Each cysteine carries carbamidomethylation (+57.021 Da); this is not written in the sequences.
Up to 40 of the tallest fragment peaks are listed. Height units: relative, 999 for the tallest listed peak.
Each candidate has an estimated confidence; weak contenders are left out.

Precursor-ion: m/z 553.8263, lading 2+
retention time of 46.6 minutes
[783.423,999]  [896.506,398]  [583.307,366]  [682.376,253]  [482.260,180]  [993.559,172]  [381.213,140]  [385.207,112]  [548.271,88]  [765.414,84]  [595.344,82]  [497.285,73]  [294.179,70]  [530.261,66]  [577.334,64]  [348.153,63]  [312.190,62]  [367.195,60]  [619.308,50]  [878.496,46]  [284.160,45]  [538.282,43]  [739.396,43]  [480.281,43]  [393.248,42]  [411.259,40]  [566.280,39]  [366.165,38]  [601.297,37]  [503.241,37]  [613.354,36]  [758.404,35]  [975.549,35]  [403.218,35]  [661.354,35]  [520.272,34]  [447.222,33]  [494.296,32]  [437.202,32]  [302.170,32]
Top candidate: LPITVTTYAK
Match probability: 99%
Mods: none
Molecular formula: C52H87N11O15
Calculated monoisotopic mass: 1105.6383 Da
Precursor error: -0.2 ppm
Matched intensity: 78%
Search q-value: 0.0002
Ion assignments: 381.213: y3 | 482.260: y4 | 583.307: y5 | 682.376: y6 | 783.423: y7 | 896.506: y8 | 993.559: y9 | 497.285: y9^2 | 566.280: y5-17 | 765.414: y7-18 | 878.496: y8-18 | 975.549: y9-18 | 284.160: internal TVT-18 | 294.179: internal PIT-18 | 302.170: internal TVT | 312.190: internal PIT | 348.153: internal TTY-18 | 366.165: internal TTY | 403.218: internal TVTT | 411.259: internal PITV | 437.202: internal TTYA | 613.354: internal PITVTT

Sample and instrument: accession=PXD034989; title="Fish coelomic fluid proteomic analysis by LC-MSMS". Digestion: trypsin. The experiment used timsTOF Pro as its mass spectrometer.